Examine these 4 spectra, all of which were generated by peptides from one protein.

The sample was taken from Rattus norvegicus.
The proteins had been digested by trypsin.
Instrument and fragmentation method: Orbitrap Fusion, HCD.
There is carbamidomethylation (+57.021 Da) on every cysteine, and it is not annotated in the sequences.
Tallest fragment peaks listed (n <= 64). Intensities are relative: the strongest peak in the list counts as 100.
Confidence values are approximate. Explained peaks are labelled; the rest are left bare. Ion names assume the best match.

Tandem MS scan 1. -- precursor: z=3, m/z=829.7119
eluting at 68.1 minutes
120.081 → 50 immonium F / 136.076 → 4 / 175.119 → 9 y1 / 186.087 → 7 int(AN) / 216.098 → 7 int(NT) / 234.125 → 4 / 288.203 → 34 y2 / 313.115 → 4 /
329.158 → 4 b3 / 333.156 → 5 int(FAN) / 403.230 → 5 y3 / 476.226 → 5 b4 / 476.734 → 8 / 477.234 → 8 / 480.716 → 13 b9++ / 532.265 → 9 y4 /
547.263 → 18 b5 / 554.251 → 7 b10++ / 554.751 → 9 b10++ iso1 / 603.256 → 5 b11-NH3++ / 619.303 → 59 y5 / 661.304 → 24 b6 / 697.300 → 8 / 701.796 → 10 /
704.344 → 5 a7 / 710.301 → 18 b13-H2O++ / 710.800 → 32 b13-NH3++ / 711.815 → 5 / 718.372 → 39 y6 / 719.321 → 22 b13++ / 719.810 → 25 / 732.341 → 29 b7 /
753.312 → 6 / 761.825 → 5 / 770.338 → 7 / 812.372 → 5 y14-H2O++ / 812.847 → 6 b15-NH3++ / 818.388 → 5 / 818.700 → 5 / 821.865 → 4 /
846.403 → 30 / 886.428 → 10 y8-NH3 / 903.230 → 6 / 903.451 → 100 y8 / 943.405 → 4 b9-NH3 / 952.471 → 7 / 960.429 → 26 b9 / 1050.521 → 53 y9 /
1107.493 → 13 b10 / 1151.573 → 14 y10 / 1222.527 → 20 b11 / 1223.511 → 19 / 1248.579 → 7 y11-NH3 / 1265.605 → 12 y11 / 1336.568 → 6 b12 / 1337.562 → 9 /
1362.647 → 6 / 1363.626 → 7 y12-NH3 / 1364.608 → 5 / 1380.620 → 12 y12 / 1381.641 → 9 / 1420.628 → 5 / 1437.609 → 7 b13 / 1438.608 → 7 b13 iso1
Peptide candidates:
1. RGDFANANNFDNTFGQVSEDLR [almost certain]

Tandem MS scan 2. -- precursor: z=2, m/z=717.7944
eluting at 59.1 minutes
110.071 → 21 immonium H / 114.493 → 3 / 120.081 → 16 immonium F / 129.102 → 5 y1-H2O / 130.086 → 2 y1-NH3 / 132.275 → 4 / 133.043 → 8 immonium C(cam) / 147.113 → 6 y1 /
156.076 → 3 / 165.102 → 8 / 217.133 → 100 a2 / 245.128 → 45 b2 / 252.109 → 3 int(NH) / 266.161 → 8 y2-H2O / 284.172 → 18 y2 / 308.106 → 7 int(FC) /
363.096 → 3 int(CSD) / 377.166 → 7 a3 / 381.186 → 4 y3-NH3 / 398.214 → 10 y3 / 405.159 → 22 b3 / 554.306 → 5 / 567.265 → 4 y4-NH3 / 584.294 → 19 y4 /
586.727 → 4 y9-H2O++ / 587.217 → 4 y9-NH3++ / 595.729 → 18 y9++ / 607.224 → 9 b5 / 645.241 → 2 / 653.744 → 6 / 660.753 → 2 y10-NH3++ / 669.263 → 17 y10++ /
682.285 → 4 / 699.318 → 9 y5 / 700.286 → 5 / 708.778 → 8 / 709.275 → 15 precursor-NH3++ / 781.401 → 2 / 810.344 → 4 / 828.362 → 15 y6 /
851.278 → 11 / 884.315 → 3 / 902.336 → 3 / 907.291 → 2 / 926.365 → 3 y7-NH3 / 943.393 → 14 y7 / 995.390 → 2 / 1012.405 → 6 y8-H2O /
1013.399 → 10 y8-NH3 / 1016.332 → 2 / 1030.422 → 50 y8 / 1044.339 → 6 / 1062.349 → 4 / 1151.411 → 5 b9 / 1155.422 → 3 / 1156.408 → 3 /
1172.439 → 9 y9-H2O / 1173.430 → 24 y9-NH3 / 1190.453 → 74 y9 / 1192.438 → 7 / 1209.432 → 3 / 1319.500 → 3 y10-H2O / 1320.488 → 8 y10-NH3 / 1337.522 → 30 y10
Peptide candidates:
1. PFCSDEDWNHK [highly likely]

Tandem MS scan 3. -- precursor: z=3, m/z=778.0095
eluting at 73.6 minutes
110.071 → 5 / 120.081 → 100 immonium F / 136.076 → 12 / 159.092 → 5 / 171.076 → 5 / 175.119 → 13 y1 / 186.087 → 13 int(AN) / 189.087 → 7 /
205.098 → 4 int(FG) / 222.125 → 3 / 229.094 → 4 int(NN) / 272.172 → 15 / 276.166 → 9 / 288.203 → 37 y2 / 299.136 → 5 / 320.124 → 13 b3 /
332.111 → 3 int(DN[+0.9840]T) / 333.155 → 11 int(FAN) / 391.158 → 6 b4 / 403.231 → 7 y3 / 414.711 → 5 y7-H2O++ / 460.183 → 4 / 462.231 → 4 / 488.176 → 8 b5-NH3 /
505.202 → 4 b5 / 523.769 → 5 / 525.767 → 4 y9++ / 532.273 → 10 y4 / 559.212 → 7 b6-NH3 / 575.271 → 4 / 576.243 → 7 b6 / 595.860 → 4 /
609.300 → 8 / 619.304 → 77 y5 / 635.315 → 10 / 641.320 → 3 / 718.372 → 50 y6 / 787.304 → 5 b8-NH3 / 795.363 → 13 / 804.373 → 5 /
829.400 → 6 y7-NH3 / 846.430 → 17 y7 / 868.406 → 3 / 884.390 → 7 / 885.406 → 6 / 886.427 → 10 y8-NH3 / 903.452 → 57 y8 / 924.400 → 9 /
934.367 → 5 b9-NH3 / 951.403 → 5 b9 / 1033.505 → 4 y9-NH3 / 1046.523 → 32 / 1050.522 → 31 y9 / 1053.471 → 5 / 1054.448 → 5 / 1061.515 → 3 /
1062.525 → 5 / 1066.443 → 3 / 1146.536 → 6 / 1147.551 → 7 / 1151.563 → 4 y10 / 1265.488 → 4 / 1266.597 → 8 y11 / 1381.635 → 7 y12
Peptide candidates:
1. GDFANANNFDN[+0.9840]TFGQVSEDLR [almost certain]

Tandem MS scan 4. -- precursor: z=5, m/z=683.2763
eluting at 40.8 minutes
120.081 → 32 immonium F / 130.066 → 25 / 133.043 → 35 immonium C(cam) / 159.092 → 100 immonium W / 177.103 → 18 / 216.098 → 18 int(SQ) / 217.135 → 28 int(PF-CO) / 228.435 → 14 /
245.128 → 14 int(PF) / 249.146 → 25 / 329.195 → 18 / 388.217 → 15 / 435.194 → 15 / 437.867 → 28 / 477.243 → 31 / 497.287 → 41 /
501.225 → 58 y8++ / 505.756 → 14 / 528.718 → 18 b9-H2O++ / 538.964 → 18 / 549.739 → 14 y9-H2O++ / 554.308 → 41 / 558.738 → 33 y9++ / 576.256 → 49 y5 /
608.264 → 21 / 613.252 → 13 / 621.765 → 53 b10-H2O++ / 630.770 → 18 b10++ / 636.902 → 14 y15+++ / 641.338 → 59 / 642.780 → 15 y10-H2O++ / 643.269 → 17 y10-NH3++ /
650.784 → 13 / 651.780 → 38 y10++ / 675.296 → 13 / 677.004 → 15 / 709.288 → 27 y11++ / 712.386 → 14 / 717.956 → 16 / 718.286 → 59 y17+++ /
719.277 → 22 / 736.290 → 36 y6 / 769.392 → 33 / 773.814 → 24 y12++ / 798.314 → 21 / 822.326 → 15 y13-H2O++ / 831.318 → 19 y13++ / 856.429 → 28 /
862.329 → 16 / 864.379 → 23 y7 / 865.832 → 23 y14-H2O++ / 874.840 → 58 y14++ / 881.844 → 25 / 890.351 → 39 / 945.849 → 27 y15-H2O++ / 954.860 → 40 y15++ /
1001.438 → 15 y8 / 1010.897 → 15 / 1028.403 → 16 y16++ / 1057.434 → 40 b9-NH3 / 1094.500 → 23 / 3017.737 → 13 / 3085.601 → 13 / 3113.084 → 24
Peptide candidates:
1. QPSQCKETDWPFCSDEDWN[+0.9840]HKCPSGCR [almost certain]

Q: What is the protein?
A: Fibrinogen alpha chain (Fga, P06399).

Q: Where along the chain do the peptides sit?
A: QPSQCKETDWPFCSDEDWNHKCPSGCR (44-70), PFCSDEDWNHK (54-64), RGDFANANNFDNTFGQVSEDLR (115-136), GDFANANNFDNTFGQVSEDLR (116-136).

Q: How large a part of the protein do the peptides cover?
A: The protein has 782 residues and they cover 49 of them (6%).